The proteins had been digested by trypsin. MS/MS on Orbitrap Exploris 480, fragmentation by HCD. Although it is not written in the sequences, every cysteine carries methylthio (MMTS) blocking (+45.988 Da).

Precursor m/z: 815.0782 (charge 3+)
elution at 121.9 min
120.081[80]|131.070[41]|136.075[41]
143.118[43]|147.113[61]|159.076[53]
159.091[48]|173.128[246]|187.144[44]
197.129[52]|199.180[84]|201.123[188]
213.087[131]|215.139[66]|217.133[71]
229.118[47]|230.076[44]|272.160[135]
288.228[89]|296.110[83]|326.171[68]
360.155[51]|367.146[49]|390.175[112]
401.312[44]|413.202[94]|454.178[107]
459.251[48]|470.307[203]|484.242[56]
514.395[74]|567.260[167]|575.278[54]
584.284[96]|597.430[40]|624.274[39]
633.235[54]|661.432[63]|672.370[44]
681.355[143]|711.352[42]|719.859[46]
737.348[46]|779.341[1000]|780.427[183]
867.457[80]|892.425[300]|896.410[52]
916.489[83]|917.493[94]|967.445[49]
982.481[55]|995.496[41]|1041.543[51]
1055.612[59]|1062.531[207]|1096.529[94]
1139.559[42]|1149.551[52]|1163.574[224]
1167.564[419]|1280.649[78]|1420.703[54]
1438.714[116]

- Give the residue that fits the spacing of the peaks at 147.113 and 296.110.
  The gap comes to 148.997. The residue that fits is cysteine (C) with methylthio (MMTS) blocking, residue mass 148.997.

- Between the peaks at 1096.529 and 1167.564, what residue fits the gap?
  The residue matching the gap of 71.035 is alanine (A), residue mass 71.037.

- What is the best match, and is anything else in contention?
  - SLTEIHVSN[Deamidated]NALTGIIPDLSACK [90%]
- SLTEIHVSNN[Deamidated]ALTGIIPDLSACK [10%]
The fragments leave the site open.

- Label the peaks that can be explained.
  147.113 -> y_1 | 159.076 -> int. TG | 173.128 -> a_2 | 187.144 -> int. LT-CO | 197.129 -> int. LT-H2O | 201.123 -> b_2 | 213.087 -> int. PD | 215.139 -> int. LT | 229.118 -> int. DL | 230.076 -> int. N[Deamidated]N | 272.160 -> int. LTG | 296.110 -> y_2 | 326.171 -> int. IPD | 367.146 -> y_3 | 390.175 -> y_7²⁺ | 413.202 -> b_4-H2O | 454.178 -> y_4 | 484.242 -> int. PDLSA | 567.260 -> y_5 | 575.278 -> b_11-H2O²⁺ | 584.284 -> b_11²⁺ | 633.235 -> int. PDLSAC | 681.355 -> b_6 | 711.352 -> b_14-NH3²⁺ | 719.859 -> b_14²⁺ | 779.341 -> y_7 | 780.427 -> b_7 | 867.457 -> b_8 | 892.425 -> y_8 | 982.481 -> b_9 | 1062.531 -> y_10 | 1096.529 -> b_10 | 1139.559 -> a_11 | 1149.551 -> b_11-H2O | 1163.574 -> y_11 | 1167.564 -> b_11 | 1280.649 -> b_12 | 1420.703 -> b_14-H2O | 1438.714 -> b_14

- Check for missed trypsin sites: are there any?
  None were missed.